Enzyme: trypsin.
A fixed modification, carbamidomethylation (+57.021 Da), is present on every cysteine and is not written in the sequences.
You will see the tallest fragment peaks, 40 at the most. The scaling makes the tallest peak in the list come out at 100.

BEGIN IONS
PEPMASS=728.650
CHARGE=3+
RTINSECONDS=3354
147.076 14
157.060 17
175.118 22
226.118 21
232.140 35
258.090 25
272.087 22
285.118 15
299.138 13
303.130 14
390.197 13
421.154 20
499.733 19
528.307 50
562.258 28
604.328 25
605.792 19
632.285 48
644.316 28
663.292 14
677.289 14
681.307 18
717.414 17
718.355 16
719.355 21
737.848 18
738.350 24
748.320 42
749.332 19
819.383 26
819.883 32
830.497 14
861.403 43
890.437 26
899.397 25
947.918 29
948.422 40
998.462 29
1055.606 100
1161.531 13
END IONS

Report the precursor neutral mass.
2182.928 Da, the result of (m/z minus 1.00728) times 3.

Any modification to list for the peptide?
Negative.

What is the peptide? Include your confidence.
{"SSDPCYIEAYHLADTNDGR": "near certain, 99%"}

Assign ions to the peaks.
147.076 a2; 157.060 b2-H2O; 175.118 y1; 232.140 y2; 258.090 int(PC); 272.087 b3-H2O; 421.154 int(PCY); 499.733 y9++; 562.258 y5; 632.285 y16+++; 677.289 y6; 681.307 y12++; 737.848 y13++; 738.350 y13++ 13C; 748.320 y7; 819.383 y14++; 819.883 y14++ 13C; 861.403 y8; 899.397 y15++; 947.918 y16++; 948.422 y16++ 13C; 998.462 y9; 1161.531 y10